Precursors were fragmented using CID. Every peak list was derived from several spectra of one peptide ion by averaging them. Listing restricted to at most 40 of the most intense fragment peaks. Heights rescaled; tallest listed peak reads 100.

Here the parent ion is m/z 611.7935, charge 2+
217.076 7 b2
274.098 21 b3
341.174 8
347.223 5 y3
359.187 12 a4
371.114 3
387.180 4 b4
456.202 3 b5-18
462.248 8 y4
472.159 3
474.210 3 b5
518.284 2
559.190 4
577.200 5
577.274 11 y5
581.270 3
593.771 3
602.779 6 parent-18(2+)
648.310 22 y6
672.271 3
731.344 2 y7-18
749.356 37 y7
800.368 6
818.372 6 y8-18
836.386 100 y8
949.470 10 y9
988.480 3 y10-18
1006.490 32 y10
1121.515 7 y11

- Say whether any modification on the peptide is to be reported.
  No reportable modification.

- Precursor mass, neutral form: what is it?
  1221.572 Da, found by subtracting 1.00728 from the m/z and multiplying the difference by 2.

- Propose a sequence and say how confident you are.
  TDGLSTADDSIK
Est. probability: 0.99

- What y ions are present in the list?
  y3, y4, y5, y6, y7, y8, y9, y10 and y11.

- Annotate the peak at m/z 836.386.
  That peak, m/z 836.386, is y8: the last 8 residues (STADDSIK), charge 1+.

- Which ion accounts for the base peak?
  The ion y8 accounts for m/z 836.386: the last 8 residues (STADDSIK), charge 1+.

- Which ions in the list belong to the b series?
  b2, b3, b4 and b5.